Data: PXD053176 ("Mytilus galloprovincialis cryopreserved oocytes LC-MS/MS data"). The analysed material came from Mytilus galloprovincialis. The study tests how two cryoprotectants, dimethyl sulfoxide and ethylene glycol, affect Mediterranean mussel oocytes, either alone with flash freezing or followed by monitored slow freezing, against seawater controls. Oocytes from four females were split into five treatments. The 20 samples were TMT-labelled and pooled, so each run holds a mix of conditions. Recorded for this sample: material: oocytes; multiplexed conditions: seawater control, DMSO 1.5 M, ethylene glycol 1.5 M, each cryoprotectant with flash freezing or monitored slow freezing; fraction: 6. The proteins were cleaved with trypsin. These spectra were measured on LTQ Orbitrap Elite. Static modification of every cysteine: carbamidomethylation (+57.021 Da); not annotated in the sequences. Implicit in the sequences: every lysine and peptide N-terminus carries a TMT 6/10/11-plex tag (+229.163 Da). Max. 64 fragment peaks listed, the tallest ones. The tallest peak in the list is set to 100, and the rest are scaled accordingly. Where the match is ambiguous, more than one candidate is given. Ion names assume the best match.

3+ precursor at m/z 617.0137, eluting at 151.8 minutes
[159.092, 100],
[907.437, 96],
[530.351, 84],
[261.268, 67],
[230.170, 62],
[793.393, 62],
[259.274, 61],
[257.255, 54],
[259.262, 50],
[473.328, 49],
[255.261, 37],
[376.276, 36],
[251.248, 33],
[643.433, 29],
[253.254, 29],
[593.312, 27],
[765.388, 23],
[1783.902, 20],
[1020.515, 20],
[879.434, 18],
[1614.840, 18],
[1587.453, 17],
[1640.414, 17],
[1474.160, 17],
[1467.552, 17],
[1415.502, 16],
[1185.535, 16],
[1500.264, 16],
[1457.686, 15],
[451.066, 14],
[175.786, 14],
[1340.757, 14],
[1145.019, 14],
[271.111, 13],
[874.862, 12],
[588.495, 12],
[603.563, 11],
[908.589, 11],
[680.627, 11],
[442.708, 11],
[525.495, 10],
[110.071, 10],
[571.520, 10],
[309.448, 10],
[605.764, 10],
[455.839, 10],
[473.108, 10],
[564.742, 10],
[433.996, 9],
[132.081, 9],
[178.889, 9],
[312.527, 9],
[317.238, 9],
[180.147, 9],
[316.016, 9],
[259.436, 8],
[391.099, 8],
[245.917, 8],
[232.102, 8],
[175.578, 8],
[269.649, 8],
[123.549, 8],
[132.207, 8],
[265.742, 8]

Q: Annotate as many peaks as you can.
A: 159.092 is imm W, 230.170 is whole tag, 376.276 is y1, 473.328 is y2, 530.351 is y3, 593.312 is b3, 643.433 is y4, 793.393 is b5, 907.437 is b6, 1020.515 is b7

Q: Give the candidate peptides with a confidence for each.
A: FSEAENLWIGPK - 99%

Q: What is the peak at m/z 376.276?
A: m/z 376.276 = y1; the last residue (K), charge 1+.